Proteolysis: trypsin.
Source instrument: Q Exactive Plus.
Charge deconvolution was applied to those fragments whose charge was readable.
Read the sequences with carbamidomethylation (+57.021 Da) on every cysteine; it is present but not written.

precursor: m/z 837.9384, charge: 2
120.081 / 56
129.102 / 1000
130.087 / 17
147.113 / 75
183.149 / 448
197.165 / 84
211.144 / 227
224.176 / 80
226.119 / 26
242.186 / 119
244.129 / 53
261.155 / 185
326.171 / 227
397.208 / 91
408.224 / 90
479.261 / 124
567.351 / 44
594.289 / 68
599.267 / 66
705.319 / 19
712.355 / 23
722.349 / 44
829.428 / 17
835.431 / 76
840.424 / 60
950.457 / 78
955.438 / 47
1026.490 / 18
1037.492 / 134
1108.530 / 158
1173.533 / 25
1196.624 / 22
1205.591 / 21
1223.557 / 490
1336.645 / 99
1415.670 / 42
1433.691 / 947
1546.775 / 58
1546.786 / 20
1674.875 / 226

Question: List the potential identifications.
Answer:
1. KLPIDASDLQDAFNK | 0.99

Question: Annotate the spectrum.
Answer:
120.081  imm F
129.102  y1-H2O
130.087  y1-NH3
147.113  y1
183.149  internal LP-CO
211.144  internal LP
224.176  b2-H2O
242.186  b2
244.129  y2-NH3
261.155  y2
326.171  internal PID
397.208  internal PIDA
408.224  y3
479.261  y4
567.351  b5
594.289  y5
599.267  internal PIDASD
705.319  y6-NH3
722.349  y6
829.428  p-NH3++
835.431  y7
950.457  y8
1037.492  y9
1108.530  y10
1196.624  b11
1223.557  y11
1336.645  y12
1415.670  y13-H2O
1433.691  y13
1546.775  y14
1674.875  p

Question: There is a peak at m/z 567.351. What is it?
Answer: Assignment for m/z 567.351: b5, i.e. the first 5 residues (KLPID), charge 1+.

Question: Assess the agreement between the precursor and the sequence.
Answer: A theoretical m/z of 837.9385 puts the error at -0.1 ppm.